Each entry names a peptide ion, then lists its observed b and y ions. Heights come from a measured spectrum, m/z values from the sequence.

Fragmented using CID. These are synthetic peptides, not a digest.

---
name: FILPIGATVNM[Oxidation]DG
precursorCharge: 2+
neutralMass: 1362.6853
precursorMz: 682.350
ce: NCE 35
mz_array: [261.160, 338.102, 374.244, 452.145, 471.297, 551.213, 584.381, 641.402, 652.261, 712.439, 723.298, 780.319, 813.487, 893.403, 912.555, 990.456, 1026.598, 1103.540, 1173.634]
intensity_array: [7, 8, 11, 11, 2, 10, 12, 5, 100, 95, 2, 14, 5, 1, 8, 37, 2, 1, 2]
label: ["b2", "y3", "b3", "y4", "b4", "y5", "b5", "b6", "y6", "b7", "y7", "y8", "b8", "y9", "b9", "y10", "b10", "y11", "b11"]

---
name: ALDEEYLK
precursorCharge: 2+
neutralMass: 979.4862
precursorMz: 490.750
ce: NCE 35
mz_array: [147.113, 185.128, 260.197, 300.155, 398.690, 423.260, 429.198, 455.232, 552.303, 558.241, 681.345, 721.304, 796.372, 834.388, 909.456]
intensity_array: [2, 22, 2, 6, 5, 4, 2, 8, 4, 2, 11, 2, 100, 7, 2]
label: ["y1", "b2", "y2", "b3", "y6++", "y3", "b4", "y7++", "y4", "b5", "y5", "b6", "y6", "b7", "y7"]

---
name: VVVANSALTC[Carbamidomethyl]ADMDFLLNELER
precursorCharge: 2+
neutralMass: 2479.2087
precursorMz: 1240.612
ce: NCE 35
mz_array: [369.250, 417.246, 483.293, 546.288, 570.325, 641.362, 660.331, 754.446, 773.415, 813.369, 855.493, 863.892, 886.499, 920.434, 955.953, 999.469, 1015.524, 1033.568, 1056.490, 1086.561, 1092.009, 1141.543, 1148.595, 1191.077, 1201.588, 1279.635, 1332.629, 1394.662, 1447.656, 1465.699, 1594.724, 1625.730, 1707.808, 1726.777, 1820.892, 1839.862, 1910.899, 1934.935, 1997.931]
intensity_array: [2, 16, 3, 19, 6, 6, 79, 11, 98, 1, 19, 3, 82, 2, 4, 5, 11, 63, 12, 17, 31, 23, 72, 2, 25, 45, 14, 74, 24, 72, 17, 89, 22, 100, 22, 44, 16, 7, 13]
label: ["b4", "y3", "b5", "y4", "b6", "b7", "y5", "b8", "y6", "y13++", "b9", "y14++", "y7", "y15++", "y16++", "y17++", "b10", "y8", "y18++", "b11", "y19++", "y20++", "y9", "y21++", "b12", "y10", "b13", "y11", "b14", "y12", "b15", "y13", "b16", "y14", "b17", "y15", "y16", "b18", "y17"]

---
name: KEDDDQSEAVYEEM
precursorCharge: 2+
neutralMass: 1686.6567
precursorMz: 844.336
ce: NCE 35
mz_array: [279.101, 408.144, 488.199, 571.207, 603.226, 640.768, 670.275, 705.289, 731.284, 741.312, 769.810, 818.316, 870.355, 947.359, 957.387, 1018.396, 1085.446, 1117.464, 1280.528, 1409.570]
intensity_array: [5, 4, 1, 36, 4, 3, 10, 13, 10, 12, 48, 5, 3, 19, 7, 18, 2, 100, 24, 22]
label: ["y2", "y3", "b4", "y4", "b5", "b11++", "y5", "b12++", "b6", "y6", "b13++", "b7", "y7", "b8", "y8", "b9", "y9", "b10", "b11", "b12"]